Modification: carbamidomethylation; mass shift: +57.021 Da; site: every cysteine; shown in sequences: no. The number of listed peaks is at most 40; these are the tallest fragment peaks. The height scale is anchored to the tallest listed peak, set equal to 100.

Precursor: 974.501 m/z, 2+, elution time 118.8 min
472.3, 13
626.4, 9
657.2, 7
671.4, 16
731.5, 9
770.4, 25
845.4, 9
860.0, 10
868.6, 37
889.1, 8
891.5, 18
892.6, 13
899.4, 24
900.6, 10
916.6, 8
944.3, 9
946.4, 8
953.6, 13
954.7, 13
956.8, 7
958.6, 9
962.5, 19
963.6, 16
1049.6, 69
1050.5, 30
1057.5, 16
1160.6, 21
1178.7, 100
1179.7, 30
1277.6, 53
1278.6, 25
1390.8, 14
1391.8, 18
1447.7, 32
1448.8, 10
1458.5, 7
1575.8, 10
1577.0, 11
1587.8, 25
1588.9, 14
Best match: VLCQGLVESACQLETLK
P(correct): 0.99
Formula: C82H142N22O28S2; Calculated mass: 1946.9805 Da; Intensity explained: 81%; Backbone bonds with an ion: 11 of 16; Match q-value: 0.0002; Source protein: Ribonuclease/angiogenin inhibitor 1 (RNH1, A0A8C0TL53); Position in protein: 293-309
Assigned peaks: {"y_4-H2O": 472.3, "b_6": 671.4, "y_6": 731.5, "b_7": 770.4, "y_15++": 868.6, "y_7": 891.5, "y_7 13C": 892.6, "b_8": 899.4, "b_8 13C": 900.6, "a_9": 958.6, "y_8": 962.5, "y_9": 1049.6, "y_9 13C": 1050.5, "b_10": 1057.5, "y_10-H2O": 1160.6, "y_10": 1178.7, "y_10 13C": 1179.7, "y_11": 1277.6, "y_11 13C": 1278.6, "y_12": 1390.8, "y_13": 1447.7, "y_13 13C": 1448.8, "y_14": 1575.8, "b_14": 1587.8, "b_14 13C": 1588.9}

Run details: Derived from Canis lupus familiaris. Conditions of this sample: strain: MDCK; material: extracellular vesicles from conditioned medium; medium: MEM with 5% exosome-depleted FBS; extract: ultracentrifugation pellet, tryptic digest. Digestion enzyme: trypsin. Acquired on LTQ Orbitrap Elite. Fragment tolerance: 0.5 m/z.